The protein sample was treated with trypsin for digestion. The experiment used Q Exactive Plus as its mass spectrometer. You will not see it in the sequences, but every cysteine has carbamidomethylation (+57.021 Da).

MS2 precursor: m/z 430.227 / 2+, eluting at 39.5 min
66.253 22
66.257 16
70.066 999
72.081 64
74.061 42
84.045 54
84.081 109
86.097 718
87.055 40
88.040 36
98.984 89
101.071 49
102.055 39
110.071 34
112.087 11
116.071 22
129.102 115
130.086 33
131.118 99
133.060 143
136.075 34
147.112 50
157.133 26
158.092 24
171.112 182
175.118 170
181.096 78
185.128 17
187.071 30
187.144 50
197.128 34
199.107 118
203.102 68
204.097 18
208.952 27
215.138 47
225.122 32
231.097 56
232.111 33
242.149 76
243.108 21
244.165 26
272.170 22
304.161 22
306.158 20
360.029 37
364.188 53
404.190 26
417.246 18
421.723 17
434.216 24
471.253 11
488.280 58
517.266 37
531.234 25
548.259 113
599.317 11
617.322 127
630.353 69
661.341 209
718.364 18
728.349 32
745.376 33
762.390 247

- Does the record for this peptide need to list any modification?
  The answer is no.

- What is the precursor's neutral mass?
  Result 858.439 Da; calc: (m/z − 1.00728) × 2.

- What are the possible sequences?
  PTLNQMR
Assignment confidence: high

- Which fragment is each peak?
  70.07 (immonium P), 74.06 (immonium T), 84.05 (immonium Q-NH3), 86.10 (immonium L/I), 87.06 (immonium N), 101.07 (immonium Q), 112.09 (immonium R-NH3), 158.09 (y1-NH3), 171.11 (a2), 175.12 (y1), 181.10 (b2-H2O), 187.14 (TL-CO internal), 197.13 (TL-H2O internal), 199.11 (b2), 215.14 (TL internal), 243.11 (NQ internal), 306.16 (y2), 434.22 (y3), 531.23 (y4-NH3), 548.26 (y4), 661.34 (y5), 762.39 (y6)